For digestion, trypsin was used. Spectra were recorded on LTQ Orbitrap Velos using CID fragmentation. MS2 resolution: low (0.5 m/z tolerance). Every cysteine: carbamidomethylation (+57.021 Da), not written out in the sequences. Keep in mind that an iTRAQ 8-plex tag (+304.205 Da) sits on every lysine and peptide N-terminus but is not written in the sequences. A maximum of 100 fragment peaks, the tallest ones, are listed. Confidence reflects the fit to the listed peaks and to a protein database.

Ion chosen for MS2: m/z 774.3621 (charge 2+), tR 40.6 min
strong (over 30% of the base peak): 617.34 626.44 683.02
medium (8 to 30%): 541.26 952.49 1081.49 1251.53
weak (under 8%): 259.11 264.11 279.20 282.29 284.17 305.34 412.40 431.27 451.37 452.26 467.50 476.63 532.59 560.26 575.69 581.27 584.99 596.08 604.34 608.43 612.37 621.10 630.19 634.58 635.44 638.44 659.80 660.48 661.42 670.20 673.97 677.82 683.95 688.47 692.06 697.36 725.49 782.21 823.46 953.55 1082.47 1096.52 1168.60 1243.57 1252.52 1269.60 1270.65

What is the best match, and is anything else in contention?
{"M[Oxidation]EGNAEESTLF": "99%"}

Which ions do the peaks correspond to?
952.49 (b6) | 1251.53 (b9-H2O) | 1081.49 (b7) | 1269.60 (b9) | 279.20 (y2) | 823.46 (b5) | 452.26 (b1) | 1082.47 (b7 13C) | 581.27 (b2) | 725.49 (y6) | 1270.65 (b9 13C) | 953.55 (b6 13C)

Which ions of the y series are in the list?
y2 and y6.

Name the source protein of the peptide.
Clathrin heavy chain 1 (Cltc, P11442, Rattus norvegicus), residues 206 to 216.